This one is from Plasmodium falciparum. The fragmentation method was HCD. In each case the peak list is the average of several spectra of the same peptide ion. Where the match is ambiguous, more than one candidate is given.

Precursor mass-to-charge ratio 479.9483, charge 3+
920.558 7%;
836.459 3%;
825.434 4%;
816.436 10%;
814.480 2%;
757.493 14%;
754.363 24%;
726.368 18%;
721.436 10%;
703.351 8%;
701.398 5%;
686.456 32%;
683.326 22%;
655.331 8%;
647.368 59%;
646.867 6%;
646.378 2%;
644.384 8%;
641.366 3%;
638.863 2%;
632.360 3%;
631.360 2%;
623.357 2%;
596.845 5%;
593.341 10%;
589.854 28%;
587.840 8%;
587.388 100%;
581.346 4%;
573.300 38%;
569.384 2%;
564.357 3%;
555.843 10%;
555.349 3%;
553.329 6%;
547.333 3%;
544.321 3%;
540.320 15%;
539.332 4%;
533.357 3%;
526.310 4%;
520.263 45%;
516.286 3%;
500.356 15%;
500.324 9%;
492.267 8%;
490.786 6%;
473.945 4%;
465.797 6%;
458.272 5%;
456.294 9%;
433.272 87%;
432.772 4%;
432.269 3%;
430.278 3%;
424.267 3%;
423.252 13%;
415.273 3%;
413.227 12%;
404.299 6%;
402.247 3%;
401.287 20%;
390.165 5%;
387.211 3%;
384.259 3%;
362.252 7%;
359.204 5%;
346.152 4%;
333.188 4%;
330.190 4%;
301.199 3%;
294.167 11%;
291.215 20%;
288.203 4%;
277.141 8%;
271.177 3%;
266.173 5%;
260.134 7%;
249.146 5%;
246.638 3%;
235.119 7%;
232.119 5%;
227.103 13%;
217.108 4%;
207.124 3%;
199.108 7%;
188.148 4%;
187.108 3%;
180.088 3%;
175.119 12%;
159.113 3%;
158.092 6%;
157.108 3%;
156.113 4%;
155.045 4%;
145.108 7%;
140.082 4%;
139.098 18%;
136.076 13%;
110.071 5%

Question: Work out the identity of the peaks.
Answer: tag ion = 145.108 | y1-H2O = 157.108 | y1-NH3 = 158.092 | y1 = 175.119 | y4-NH3++ = 232.119 | b1 = 260.134 | y3 = 333.188 | b2 = 359.204 | b5++ = 423.252 | y6-H2O++ = 424.267 | a3 = 430.278 | y6++ = 433.272 | b3 = 458.272 | precursor-H2O+++ = 473.945 | y7++ = 490.786 | int(K[+144.1021]IF) = 533.357 | y8++ = 540.320 | b7-H2O++ = 544.321 | b7++ = 553.329 | b4 = 573.300 | y9-NH3++ = 581.346 | b8-H2O++ = 587.840 | y9++ = 589.854 | y5 = 593.341 | b8++ = 596.845 | b9-H2O++ = 623.357 | b9++ = 632.360

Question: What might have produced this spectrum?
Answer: [+144.1021]-DVVDK[+144.1021]IFSAR 0.99

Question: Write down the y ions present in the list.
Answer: y1, y3, y5, y6, y7, y8 and y9.